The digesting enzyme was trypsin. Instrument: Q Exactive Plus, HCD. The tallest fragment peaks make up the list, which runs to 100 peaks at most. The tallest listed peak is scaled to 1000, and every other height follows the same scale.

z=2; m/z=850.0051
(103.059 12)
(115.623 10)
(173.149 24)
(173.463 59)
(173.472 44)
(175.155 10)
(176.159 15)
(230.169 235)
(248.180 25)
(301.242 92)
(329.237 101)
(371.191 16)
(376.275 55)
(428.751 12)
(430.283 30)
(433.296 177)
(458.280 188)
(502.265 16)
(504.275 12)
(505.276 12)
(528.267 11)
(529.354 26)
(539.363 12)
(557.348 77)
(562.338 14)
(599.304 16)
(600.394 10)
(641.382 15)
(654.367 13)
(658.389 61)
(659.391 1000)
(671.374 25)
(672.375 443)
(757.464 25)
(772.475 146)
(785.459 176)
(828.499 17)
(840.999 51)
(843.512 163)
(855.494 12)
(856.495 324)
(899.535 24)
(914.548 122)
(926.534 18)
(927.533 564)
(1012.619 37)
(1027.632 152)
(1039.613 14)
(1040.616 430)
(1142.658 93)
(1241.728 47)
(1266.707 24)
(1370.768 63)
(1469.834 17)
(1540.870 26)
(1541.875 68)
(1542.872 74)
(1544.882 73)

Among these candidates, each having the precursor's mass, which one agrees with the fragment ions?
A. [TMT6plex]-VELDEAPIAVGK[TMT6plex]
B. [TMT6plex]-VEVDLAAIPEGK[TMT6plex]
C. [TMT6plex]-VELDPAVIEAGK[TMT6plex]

Choose B, [TMT6plex]-VEVDLAAIPEGK[TMT6plex]. Matched b and y fragment ions: 7 for A, 20 for B and 7 for C.

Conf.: firm, 99%
Ion assignments: 376.28 y1; 433.30 y2; 562.34 y3; 659.39 y4; 772.48 y5; 843.51 y6; 914.55 y7; 1027.63 y8; 1142.66 y9; 1241.73 y10; 1370.77 y11; 329.24 b1; 458.28 b2; 557.35 b3; 672.38 b4; 785.46 b5; 856.50 b6; 927.53 b7; 1040.62 b8; 1266.71 b10; 641.38 y4-H2O; 654.37 b4-H2O; 301.24 a1; 430.28 a2; 529.35 a3; 757.46 a5; 828.50 a6; 899.54 a7; 1012.62 a8; 841.00 precursor-H2O(2+); 371.19 int. DLAA; 230.17 whole tag